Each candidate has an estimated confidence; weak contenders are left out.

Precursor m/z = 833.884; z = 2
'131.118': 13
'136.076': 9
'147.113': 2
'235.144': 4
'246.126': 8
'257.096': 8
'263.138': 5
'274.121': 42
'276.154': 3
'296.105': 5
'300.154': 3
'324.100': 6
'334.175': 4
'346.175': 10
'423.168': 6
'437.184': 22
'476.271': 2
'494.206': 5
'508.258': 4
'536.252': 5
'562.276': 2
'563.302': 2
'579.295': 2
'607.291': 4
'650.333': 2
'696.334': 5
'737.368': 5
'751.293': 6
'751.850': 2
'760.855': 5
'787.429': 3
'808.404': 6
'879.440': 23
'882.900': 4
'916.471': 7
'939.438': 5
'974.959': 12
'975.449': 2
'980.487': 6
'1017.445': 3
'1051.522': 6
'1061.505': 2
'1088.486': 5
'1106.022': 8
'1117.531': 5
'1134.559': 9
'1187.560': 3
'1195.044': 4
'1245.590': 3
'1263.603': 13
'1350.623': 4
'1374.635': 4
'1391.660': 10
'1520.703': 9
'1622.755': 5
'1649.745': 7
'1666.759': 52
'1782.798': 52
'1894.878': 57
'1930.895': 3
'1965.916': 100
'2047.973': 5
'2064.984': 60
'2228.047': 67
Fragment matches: no ion series assigned
Candidate: no confident match
Observed mass: 1665.753 Da

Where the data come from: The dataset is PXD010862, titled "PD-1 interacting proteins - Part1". The sample under study is from Mus musculus. Sample details: material: CD4+ effector T cells; extract: Strep-Tactin affinity purification of PD-1 complexes. Peptides were produced with trypsin as the protease. Instrument used: Orbitrap Fusion Lumos. These are deconvoluted peaks, so an ion of higher charge, the precursor included, can appear at its 1+ m/z.